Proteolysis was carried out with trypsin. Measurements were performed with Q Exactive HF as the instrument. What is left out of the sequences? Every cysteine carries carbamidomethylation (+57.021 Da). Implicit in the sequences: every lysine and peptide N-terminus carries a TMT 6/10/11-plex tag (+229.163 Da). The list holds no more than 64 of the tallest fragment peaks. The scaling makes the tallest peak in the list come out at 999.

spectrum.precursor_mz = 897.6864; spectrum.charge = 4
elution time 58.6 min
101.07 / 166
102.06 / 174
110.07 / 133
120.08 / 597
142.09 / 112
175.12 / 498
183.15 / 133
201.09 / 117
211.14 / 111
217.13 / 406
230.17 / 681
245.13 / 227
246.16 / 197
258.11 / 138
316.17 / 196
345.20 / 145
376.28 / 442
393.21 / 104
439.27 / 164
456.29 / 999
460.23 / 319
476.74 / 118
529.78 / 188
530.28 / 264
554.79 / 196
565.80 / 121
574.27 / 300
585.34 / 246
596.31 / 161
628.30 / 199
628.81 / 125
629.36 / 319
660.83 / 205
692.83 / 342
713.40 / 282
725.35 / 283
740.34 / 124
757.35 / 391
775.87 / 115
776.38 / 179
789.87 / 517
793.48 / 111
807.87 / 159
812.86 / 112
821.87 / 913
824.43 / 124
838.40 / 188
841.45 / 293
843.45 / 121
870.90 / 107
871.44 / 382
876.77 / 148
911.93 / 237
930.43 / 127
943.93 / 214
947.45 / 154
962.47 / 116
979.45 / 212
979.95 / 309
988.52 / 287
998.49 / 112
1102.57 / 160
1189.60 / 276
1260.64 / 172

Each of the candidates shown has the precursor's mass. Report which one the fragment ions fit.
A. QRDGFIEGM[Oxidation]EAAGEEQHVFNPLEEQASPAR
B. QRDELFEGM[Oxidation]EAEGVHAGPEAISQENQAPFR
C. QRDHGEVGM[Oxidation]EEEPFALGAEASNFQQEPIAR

C. Series b and y, matched ions: 5 for A, 5 for B and 18 for C.

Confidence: 0.99
Annotation: 456.29 y4, 821.87 b12²⁺, 230.17 cleaved tag, 120.08 Imm-F, 175.12 y1, 217.13 int PF-CO, 757.35 b11²⁺, 692.83 b10²⁺, 629.36 b3, 979.95 b15²⁺+i, 841.45 y7, 988.52 y8, 713.40 y6, 1189.60 y10, 585.34 y5, 245.13 int PF, 943.93 b14²⁺, 979.45 b15²⁺, 246.16 y2, 316.17 int PFA, 554.79 b8²⁺, 102.06 Imm-E, 1260.64 y11, 101.07 Imm-Q, 439.27 y4-NH3, 1102.57 y9, 258.11 int QE, 110.07 Imm-H, 183.15 int PI-CO, 824.43 y7-NH3, 476.74 b6²⁺, 201.09 int AE, 812.86 b12-H2O²⁺, 211.14 int PI